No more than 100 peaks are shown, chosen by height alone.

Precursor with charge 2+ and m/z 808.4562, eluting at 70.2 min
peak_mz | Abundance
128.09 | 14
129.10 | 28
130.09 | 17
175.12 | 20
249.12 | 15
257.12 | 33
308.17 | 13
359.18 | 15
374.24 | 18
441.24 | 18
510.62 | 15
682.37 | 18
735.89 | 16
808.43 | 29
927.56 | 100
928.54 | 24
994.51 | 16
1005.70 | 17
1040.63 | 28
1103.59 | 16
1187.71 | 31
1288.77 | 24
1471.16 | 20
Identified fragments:
| m/z | ion |
|---|---|
| 374.24 | y3 |
| 927.56 | y8 |
| 1040.63 | y9 |
| 1187.71 | y10 |
| 1288.77 | y11 |
| 257.12 | b3 |
| 129.10 | y1-H2O |
| 130.09 | y1-NH3 |
| 249.12 | int(TF) |
| 441.24 | int(PLET) |
Sequences that fit:
#1 AGQATFIPLETIQVK	90%
Mods: none
Protein: Structural maintenance of chromosomes protein (ASPBRDRAFT_51403, A0A1L9UVQ4)
Position in protein: 600-614
Species: Aspergillus brasiliensis
Observed mass: 1614.898 Da
Order not shown by the fragments: A1-Q3, P8-I12, Q13-K15

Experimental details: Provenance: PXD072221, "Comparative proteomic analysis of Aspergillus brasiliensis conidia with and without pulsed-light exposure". This one is from Aspergillus brasiliensis CBS 101740. The sample: strain: CBS 101740; material: conidia; treatment: pulsed light; dose: 1.24 J/cm2. Proteins were digested with trypsin. Analysis was carried out on Q Exactive HF.